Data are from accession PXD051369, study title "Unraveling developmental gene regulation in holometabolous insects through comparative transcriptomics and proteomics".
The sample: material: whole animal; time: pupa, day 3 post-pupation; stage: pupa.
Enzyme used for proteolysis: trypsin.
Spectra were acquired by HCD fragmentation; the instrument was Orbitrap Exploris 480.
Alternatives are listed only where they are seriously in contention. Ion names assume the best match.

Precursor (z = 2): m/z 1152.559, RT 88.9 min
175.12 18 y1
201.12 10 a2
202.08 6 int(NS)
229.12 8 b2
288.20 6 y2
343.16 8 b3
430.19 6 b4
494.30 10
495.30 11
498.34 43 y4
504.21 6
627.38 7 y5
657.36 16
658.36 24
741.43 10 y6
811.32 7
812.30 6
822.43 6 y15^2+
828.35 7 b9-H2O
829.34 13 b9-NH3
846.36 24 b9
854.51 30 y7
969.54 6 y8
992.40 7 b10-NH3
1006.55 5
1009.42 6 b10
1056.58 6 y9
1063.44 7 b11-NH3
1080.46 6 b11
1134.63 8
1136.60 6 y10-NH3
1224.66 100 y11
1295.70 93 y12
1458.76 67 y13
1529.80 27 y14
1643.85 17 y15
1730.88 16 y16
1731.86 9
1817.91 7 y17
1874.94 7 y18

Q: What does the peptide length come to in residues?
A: 22 amino acid residues.

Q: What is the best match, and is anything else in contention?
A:
1. DLNSGSSNAYAAPSDLNEPILR, probability 0.99

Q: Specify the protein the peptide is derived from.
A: Venom dipeptidyl peptidase 4 (A0A8R2M0T7), residues 343 to 364 (shared; other genes: 1).